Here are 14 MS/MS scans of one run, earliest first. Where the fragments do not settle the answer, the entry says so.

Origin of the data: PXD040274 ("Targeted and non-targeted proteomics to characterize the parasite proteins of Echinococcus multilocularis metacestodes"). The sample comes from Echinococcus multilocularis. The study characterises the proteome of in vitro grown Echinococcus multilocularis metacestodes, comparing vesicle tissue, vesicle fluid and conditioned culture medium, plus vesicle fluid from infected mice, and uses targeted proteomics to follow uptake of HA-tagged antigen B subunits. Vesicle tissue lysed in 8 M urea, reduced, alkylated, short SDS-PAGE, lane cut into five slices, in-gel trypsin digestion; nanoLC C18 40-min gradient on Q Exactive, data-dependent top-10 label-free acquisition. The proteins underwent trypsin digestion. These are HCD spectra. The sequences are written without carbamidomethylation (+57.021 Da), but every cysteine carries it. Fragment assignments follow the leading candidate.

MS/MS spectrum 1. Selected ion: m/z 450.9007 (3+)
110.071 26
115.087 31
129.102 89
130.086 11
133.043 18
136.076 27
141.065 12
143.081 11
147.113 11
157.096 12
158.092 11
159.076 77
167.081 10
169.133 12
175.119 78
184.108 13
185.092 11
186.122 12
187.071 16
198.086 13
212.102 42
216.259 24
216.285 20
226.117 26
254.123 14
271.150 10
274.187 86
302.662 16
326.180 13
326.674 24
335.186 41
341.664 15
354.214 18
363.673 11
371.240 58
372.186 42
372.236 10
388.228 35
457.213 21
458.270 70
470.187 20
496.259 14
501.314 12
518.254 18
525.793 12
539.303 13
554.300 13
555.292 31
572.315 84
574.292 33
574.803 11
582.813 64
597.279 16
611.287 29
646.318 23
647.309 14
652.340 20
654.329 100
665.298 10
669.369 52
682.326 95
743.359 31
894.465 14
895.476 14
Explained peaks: 175.119 y1 +R, 274.187 y2 +V, 371.240 y3 +P, 186.122 y3^2+, 458.270 y4 +S, 572.315 y5 +N, 669.369 y6 +P, 335.186 y6^2+, 894.465 y9 +PGA, 525.793 y10^2+ +R, 582.813 y11^2+ +N, 187.071 b2 +DA, 457.213 b4 +NR, 611.287 b6 +PG, 682.326 b7 +A, 341.664 b7^2+, 158.092 y1-NH3, 354.214 y3-NH3, 554.300 y5-H2O, 555.292 y5-NH3, 652.340 y6-NH3, 326.180 y6-H2O^2+, 326.674 y6-NH3^2+, 574.292 y11-NH3^2+, 665.298 b7-NH3, 159.076 a2, 654.329 a7, 157.096 internal SP-CO, 167.081 internal SP-H2O, 184.108 internal PN-CO, 185.092 internal SP, 212.102 internal PN, 226.117 internal PGA, 271.150 internal NR
Proposed peptide: DANRPGAPNSPVR
Conf.: 99%
Mods: none
Explained intensity: 66%
Backbone bonds with an ion: 10 of 12
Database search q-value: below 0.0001

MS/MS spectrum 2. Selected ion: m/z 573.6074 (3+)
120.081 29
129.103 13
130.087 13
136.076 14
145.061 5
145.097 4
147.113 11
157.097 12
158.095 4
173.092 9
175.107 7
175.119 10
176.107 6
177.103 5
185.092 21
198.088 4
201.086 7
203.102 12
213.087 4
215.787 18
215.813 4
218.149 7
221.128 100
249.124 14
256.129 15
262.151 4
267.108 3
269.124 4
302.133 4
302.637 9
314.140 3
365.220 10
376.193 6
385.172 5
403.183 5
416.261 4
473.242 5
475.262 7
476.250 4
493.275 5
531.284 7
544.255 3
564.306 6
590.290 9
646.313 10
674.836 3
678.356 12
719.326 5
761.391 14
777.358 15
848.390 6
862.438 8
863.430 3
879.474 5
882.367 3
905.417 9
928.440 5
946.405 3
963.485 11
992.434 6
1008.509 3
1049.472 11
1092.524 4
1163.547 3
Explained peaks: 175.119 y1 +R, 376.193 y3 +SN, 475.262 y4 +V, 590.290 y5 +D, 719.326 y6 +E, 493.275 b4, 158.095 y1-NH3, 136.076 imm. Y
Proposed peptide: LLHEQESYEDVSNR
Conf.: 90%
Mods: none
Explained intensity: 10%
Backbone bonds with an ion: 6 of 13
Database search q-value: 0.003

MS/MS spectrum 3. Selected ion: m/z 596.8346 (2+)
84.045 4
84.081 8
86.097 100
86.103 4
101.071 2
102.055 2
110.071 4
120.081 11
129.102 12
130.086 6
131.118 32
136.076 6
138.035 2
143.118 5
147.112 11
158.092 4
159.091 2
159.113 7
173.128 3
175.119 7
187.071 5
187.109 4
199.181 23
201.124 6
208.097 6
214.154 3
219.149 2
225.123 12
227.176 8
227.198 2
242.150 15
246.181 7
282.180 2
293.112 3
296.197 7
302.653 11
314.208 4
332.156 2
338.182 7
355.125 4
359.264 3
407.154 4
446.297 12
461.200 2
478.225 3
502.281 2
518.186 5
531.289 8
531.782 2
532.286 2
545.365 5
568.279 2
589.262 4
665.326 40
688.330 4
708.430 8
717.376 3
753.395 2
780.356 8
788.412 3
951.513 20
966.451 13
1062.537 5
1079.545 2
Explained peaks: 147.112 y1 +K, 246.181 y2 +V, 359.264 y3 +L, 446.297 y4 +S, 545.365 y5 +V, 708.430 y6 +Y, 951.513 y9 +GGE, 242.150 b2 +LQ, 129.102 y1-H2O, 130.086 y1-NH3, 1062.537 y10-NH3, 531.289 y10-H2O^2+, 531.782 y10-NH3^2+, 225.123 b2-NH3, 338.182 b4-H2O, 214.154 a2, 159.113 internal VS-CO, 173.128 internal SL-CO, 187.071 internal GE, 187.109 internal VS, 201.124 internal SL, 293.112 internal EY, 407.154 internal GGEY, 84.045 imm. E-H2O, 84.081 imm. K-NH3, 86.097 imm. L/I, 101.071 imm. Q, 102.055 imm. E, 136.076 imm. Y, 532.286 y10-NH3^2+ 13C
Proposed peptide: LQGGEYVSLVK
Conf.: 99%
Mods: none
Explained intensity: 55%
Backbone bonds with an ion: 7 of 10
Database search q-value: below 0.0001

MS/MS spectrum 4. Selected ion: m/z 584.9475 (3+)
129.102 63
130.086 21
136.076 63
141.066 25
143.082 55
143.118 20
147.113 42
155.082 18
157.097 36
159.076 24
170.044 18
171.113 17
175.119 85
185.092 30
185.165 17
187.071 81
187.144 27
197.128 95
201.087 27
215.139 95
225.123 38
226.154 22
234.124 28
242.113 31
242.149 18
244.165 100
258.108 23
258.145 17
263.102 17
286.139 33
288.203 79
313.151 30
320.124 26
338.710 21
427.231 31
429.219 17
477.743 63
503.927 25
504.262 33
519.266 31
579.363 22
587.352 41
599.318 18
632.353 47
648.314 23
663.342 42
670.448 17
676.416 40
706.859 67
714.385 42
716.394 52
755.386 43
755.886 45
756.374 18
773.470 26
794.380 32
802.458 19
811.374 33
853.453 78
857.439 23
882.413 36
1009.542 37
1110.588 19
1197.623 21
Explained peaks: 147.113 y1 +K, 244.165 y2 +P, 714.385 y6, 129.102 y1-H2O, 130.086 y1-NH3, 226.154 y2-H2O, 599.318 y5-H2O, 225.123 b2-H2O, 215.139 a2
Proposed peptide: ELGEAEICHPEMLPK
Conf.: 60%
Probable co-eluting peptide: AAVPSGASTGVHEAVELR, 3+, precursor 584.31. Ions: 143.082 b2, 175.119 y1, 242.149 b3, 288.203 y2, 587.352 y5, 716.394 y6, 853.453 y7, 1009.542 y9, 1110.588 y10, 1197.623 y11

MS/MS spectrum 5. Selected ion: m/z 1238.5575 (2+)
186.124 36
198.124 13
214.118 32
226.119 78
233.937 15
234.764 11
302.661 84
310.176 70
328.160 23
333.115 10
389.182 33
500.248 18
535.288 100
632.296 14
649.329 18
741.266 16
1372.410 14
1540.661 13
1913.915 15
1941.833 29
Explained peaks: 310.176 y2 +YK, 535.288 y4 +PQ, 649.329 y5 +N, 214.118 b2 +NV, 328.160 b3 +N, 1540.661 b14, 1941.833 b17 +WTN, 186.124 a2, 198.124 internal PQ-CO, 226.119 internal PQ, 389.182 internal PQY
Proposed peptide: NVNAGGCANFRDTYWTNPQYK
Conf.: 90%
Mods: only the fixed ones
Explained intensity: 69%
Backbone bonds with an ion: 6 of 20
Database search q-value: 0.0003

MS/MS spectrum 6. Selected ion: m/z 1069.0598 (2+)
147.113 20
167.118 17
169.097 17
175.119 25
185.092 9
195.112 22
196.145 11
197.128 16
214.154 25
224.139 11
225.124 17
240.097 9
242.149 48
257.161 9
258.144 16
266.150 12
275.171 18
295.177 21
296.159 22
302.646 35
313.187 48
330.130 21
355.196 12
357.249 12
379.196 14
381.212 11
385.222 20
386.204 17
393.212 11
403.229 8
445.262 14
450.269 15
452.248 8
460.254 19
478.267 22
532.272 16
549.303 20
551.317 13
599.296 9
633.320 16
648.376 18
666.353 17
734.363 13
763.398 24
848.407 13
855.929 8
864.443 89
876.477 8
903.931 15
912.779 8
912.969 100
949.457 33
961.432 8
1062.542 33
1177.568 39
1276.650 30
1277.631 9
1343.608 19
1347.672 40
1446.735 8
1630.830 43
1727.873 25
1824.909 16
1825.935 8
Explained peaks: 147.113 y1 +K, 275.171 y2 +Q, 403.229 y3 +Q, 532.272 y4 +E, 633.320 y5 +T, 734.363 y6 +T, 848.407 y7 +N, 949.457 y8 +T, 1062.542 y9 +I, 1177.568 y10 +D, 1347.672 y12 +AV, 1446.735 y13 +V, 1630.830 y15 +PS, 1727.873 y16 +P, 864.443 y16^2+, 912.969 y17^2+ +P, 242.149 b2 +QL, 313.187 b3 +A, 257.161 y2-H2O, 258.144 y2-NH3, 385.222 y3-H2O, 386.204 y3-NH3, 855.929 y16-NH3^2+, 224.139 b2-H2O, 225.124 b2-NH3, 295.177 b3-H2O, 296.159 b3-NH3, 393.212 b4-NH3, 214.154 a2, 167.118 internal PP-CO, 169.097 internal AP, 185.092 internal PS, 195.112 internal PP, 266.150 internal APP, 355.196 internal PSVA, 379.196 internal PPPS, 381.212 internal PPSV, 452.248 internal PPSVA, 478.267 internal PPPSV, 549.303 internal PPPSVA, 551.317 internal PPSVAV
Proposed peptide: QLAPPPSVAVDITNTTEQQK
Conf.: 99%
Mods: none
Explained intensity: 73%
Backbone bonds with an ion: 16 of 19
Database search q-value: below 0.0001

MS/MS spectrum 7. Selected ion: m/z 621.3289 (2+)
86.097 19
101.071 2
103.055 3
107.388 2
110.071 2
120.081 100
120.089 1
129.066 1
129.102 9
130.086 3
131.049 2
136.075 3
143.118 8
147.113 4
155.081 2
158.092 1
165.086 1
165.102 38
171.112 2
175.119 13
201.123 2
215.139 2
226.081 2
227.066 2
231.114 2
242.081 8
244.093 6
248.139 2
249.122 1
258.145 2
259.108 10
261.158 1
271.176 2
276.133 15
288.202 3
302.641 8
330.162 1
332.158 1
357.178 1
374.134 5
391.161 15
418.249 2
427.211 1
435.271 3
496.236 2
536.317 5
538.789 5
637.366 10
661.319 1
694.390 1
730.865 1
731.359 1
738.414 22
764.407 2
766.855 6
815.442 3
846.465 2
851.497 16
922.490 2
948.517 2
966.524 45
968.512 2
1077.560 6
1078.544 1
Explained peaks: 175.119 y1 +R, 288.202 y2 +I, 435.271 y3 +F, 536.317 y4 +T, 637.366 y5 +T, 738.414 y6 +T, 851.497 y7 +L, 966.524 y8 +D, 276.133 b2 +FQ, 391.161 b3 +D, 158.092 y1-NH3, 271.176 y2-NH3, 418.249 y3-NH3, 948.517 y8-H2O, 1077.560 y9-NH3, 538.789 y9-H2O^2+, 259.108 b2-NH3, 374.134 b3-NH3, 248.139 a2, 215.139 internal LT, 231.114 internal TF-H2O, 244.093 internal QD, 249.122 internal TF, 261.158 internal FI, 357.178 internal QDL, 86.097 imm. L/I, 101.071 imm. Q, 120.081 imm. F
Proposed peptide: FQDLTTTFIR
Conf.: 99%
Mods: none
Explained intensity: 71%
Backbone bonds with an ion: 8 of 9
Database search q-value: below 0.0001

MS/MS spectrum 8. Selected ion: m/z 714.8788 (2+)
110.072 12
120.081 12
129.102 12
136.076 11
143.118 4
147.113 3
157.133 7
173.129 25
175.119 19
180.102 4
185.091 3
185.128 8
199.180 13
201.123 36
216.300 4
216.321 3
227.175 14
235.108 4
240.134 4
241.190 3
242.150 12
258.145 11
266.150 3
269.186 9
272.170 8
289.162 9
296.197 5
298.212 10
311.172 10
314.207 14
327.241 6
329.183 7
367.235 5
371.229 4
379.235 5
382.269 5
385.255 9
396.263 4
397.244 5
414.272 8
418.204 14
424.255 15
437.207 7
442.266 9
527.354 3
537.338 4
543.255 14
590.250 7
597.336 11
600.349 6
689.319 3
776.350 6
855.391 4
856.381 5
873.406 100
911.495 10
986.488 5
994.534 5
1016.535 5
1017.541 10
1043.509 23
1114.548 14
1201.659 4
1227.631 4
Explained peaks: 175.119 y1 +R, 289.162 y2 +N, 418.204 y3 +E, 590.250 y5 +GD, 689.319 y6 +V, 776.350 y7 +S, 873.406 y8 +P, 437.207 y8^2+, 986.488 y9 +L, 1043.509 y10 +G, 1114.548 y11 +A, 1227.631 y12 +L, 201.123 b2 +SL, 314.207 b3 +L, 442.266 b5 +AG, 855.391 y8-H2O, 856.381 y8-NH3, 296.197 b3-H2O, 367.235 b4-H2O, 424.255 b5-H2O, 537.338 b6-H2O, 173.129 a2, 414.272 a5, 157.133 internal LA-CO, 185.091 internal PS, 185.128 internal LA, 199.180 internal LL-CO, 227.175 internal LL, 242.150 internal LAG, 298.212 internal LLA, 397.244 internal LPSV
Proposed peptide: SLLAGLPSVGDENR selected as M+1
Conf.: 90%
Mods: none
Explained intensity: 65%
Backbone bonds with an ion: 11 of 13

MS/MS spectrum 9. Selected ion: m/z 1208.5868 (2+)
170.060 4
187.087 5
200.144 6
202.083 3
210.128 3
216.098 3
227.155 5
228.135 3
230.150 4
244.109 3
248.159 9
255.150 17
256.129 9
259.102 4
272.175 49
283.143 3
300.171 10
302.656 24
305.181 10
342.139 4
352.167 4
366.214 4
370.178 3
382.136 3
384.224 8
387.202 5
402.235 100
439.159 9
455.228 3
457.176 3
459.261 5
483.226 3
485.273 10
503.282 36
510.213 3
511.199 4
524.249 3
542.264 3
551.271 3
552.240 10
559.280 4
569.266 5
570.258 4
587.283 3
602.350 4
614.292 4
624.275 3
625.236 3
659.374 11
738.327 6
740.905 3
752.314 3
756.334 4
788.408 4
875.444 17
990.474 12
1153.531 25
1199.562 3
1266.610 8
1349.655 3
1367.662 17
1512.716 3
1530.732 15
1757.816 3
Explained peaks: 248.159 y2 +TK, 305.181 y3 +G, 402.235 y4 +P, 503.282 y5 +T, 602.350 y6 +V, 659.374 y7 +G, 788.408 y8 +E, 875.444 y9 +S, 990.474 y10 +D, 1153.531 y11 +Y, 1266.610 y12 +I, 1367.662 y13 +T, 1530.732 y14 +Y, 300.171 b2 +WI, 387.202 b3 +S, 1757.816 b16, 230.150 y2-H2O, 384.224 y4-H2O, 485.273 y5-H2O, 1349.655 y13-H2O, 1512.716 y14-H2O, 483.226 b4-H2O, 756.334 b8-NH3, 272.175 a2, 1199.562 parent-H2O^2+, 202.083 internal SN, 216.098 internal GTG, 228.135 internal GGI, 256.129 internal TPG, 259.102 internal SNG
Proposed peptide: WISNGTGGIYTIYDSEGVTPGTK
Conf.: 99%
Mods: none
Explained intensity: 70%
Backbone bonds with an ion: 15 of 22
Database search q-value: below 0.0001

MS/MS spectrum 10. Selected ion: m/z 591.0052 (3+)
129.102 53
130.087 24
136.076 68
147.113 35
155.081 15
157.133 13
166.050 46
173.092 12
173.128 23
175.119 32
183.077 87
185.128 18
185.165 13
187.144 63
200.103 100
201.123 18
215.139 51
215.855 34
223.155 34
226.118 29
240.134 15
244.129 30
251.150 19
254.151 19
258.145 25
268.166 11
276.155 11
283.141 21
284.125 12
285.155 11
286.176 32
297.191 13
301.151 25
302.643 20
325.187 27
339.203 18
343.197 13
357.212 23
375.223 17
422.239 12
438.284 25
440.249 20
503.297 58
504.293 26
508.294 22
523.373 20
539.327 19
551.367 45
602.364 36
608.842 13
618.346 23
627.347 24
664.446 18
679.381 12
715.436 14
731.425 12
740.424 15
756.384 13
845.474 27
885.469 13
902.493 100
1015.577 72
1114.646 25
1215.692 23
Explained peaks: 147.113 y1 +K, 276.155 y2 +E, 375.223 y3 +V, 618.346 y5 +DK, 731.425 y6 +L, 845.474 y7 +N, 902.493 y8 +G, 1015.577 y9 +I, 508.294 y9^2+, 1114.646 y10 +V, 1215.692 y11 +T, 679.381 y13^2+ +AA, 200.103 b2 +AQ, 301.151 b3 +T, 129.102 y1-H2O, 130.087 y1-NH3, 258.145 y2-H2O, 357.212 y3-H2O, 885.469 y8-NH3, 183.077 b2-NH3, 283.141 b3-H2O, 284.125 b3-NH3, 226.118 internal AAT-H2O, 244.129 internal AAT, 268.166 internal TLA-H2O, 285.155 internal IGN, 286.176 internal TLA, 325.187 internal QTL-H2O, 343.197 internal QTL
Proposed peptide: AQTLAATVIGNLDKVEK
Conf.: 99%
Mods: none
Explained intensity: 50%
Backbone bonds with an ion: 13 of 16
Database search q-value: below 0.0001

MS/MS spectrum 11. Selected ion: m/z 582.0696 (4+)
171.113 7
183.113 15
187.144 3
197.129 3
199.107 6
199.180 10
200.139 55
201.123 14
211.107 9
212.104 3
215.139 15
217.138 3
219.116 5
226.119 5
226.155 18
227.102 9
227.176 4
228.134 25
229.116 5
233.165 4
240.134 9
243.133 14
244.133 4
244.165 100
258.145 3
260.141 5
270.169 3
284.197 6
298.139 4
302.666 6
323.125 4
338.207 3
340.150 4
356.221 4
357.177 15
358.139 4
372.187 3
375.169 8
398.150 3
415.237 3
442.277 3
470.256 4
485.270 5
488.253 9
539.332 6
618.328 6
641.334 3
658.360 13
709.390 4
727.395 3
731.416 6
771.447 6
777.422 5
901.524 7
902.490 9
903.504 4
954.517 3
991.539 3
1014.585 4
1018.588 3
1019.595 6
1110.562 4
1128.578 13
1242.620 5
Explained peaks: 244.165 y2 +PK, 618.328 y5 +MKD, 731.416 y6 +L, 901.524 y8 +GL, 1014.585 y9 +L, 228.134 b2 +NL, 357.177 b3 +E, 470.256 b4 +L, 954.517 b8, 226.155 y2-H2O, 211.107 b2-NH3, 340.150 b3-NH3, 200.139 a2, 171.113 internal LG, 199.107 internal PE-CO, 199.180 internal LL-CO, 212.104 internal NP, 215.139 internal LE-CO, 227.102 internal PE, 227.176 internal LL, 240.134 internal EK-H2O, 243.133 internal LE, 258.145 internal EK, 260.141 internal MK, 284.197 internal LGL, 338.207 internal LEL-H2O, 356.221 internal LEL, 372.187 internal EKN, 375.169 internal MKD, 415.237 internal MLGL, 485.270 internal LEKN, 488.253 internal LMKD, 641.334 internal PEMLGL
Proposed peptide: NLELLEKNPEMLGLLMKDPK
Conf.: 90%
Mods: none
Explained intensity: 69%
Backbone bonds with an ion: 9 of 19
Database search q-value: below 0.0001

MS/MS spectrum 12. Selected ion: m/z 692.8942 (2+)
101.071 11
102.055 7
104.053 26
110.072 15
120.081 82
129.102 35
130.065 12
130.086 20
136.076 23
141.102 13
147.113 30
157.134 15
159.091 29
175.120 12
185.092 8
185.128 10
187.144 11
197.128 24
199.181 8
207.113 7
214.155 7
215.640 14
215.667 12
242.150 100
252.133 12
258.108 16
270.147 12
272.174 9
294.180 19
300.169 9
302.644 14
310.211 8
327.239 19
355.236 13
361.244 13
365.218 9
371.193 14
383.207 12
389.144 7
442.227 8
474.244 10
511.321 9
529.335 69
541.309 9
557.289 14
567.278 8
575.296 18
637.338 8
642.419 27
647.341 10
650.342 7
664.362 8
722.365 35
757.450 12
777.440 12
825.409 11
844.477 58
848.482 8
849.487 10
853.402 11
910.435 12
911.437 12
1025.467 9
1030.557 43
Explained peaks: 147.113 y1 +K, 361.244 y3 +TI, 529.335 y5 +PA, 642.419 y6 +L, 757.450 y7 +D, 844.477 y8 +S, 1030.557 y9 +W, 242.150 b3 +AGL, 355.236 b4 +L, 541.309 b5 +W, 129.102 y1-H2O, 130.086 y1-NH3, 511.321 y5-H2O, 101.071 a2, 214.155 a3, 327.239 a4, 252.133 internal PAT-H2O, 270.147 internal PAT, 389.144 internal WSD, 159.091 imm. W
Proposed peptide: AGLLWSDLPATIK
Conf.: 99%
Mods: none
Explained intensity: 46%
Backbone bonds with an ion: 8 of 12
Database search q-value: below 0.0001

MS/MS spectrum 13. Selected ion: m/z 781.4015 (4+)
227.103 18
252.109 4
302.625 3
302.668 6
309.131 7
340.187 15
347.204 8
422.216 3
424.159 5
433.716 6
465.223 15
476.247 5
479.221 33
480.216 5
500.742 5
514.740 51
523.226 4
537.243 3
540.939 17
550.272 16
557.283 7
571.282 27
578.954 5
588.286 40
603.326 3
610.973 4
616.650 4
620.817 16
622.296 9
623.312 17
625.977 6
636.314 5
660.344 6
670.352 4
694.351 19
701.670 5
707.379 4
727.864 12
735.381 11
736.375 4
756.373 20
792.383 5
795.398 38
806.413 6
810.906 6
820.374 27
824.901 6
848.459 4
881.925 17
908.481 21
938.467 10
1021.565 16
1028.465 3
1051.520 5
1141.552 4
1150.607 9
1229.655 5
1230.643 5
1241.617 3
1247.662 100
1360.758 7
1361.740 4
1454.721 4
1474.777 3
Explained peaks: 347.204 y3 +TAR, 476.247 y4 +E, 623.312 y5 +F, 694.351 y6 +A, 795.398 y7 +T, 908.481 y8 +L, 1021.565 y9 +L, 1150.607 y10 +E, 1247.662 y11 +P, 1360.758 y12 +I, 1474.777 y13 +N, 603.326 b5, 660.344 b6 +G, 820.374 b7 +C, 479.221 b8^2+ +H, 1028.465 b9 +A, 514.740 b9^2+, 1141.552 b10 +I, 571.282 b10^2+, 620.817 b11^2+ +V, 670.352 b12^2+ +V, 1454.721 b13 +D, 727.864 b13^2+, 756.373 b14^2+ +G, 824.901 b15^2+ +H, 550.272 b15^3+, 881.925 b16^2+ +N, 588.286 b16^3+, 938.467 b17^2+ +I, 625.977 b17^3+, 1051.520 b19^2+ +PE, 1229.655 y11-H2O, 1230.643 y11-NH3, 792.383 a7, 227.103 internal PE, 252.109 internal HN, 309.131 internal GHN, 340.187 internal IPE, 422.216 internal GHNI, 424.159 internal DGHN
Proposed peptide: RVEAFGCHAIVVDGHNIPELLTAFETAR
Conf.: 99%
Mods: only the fixed ones
Explained intensity: 81%
Backbone bonds with an ion: 21 of 27
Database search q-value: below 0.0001

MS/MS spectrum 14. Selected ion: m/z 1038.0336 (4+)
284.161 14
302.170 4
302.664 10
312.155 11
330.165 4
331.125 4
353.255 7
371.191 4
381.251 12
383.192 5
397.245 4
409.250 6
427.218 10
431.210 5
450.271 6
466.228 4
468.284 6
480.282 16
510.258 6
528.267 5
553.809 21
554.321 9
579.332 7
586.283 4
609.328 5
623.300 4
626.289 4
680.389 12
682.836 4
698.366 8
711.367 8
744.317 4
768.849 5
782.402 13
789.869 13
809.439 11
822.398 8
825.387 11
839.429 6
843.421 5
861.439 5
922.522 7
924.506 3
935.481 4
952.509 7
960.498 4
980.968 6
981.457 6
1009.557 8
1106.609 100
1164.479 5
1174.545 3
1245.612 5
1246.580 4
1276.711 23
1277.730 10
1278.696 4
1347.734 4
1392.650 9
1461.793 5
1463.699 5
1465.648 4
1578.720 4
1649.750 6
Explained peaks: 409.250 y3 +YVK, 480.282 y4 +A, 680.389 y6 +TV, 809.439 y7 +E, 922.522 y8 +I, 1009.557 y9 +S, 1106.609 y10 +P, 553.809 y10^2+, 1276.711 y12 +GL, 1347.734 y13 +A, 1461.793 y14 +N, 839.429 y16^2+ +SE, 302.170 b3 +IST, 1174.545 b10, 1245.612 b11 +A, 623.300 b11^2+, 1392.650 b12 +F, 1463.699 b13 +A, 1578.720 b14 +D, 789.869 b14^2+, 1649.750 b15 +A, 825.387 b15^2+, 284.161 b3-H2O, 397.245 b4-H2O, 980.968 b18-H2O^2+, 981.457 b18-NH3^2+, 312.155 internal LES-H2O, 330.165 internal LES, 331.125 internal SEN, 371.191 internal IEQ, 381.251 internal IPVA, 427.218 internal ESIP, 431.210 internal STIE, 468.284 internal PVALS, 528.267 internal PSIET
Proposed peptide: ISTIEQYAMHAFADALESIPVALSENAGLPSIETVAYVK
Conf.: 90%
Mods: none
Explained intensity: 69%
Backbone bonds with an ion: 18 of 38
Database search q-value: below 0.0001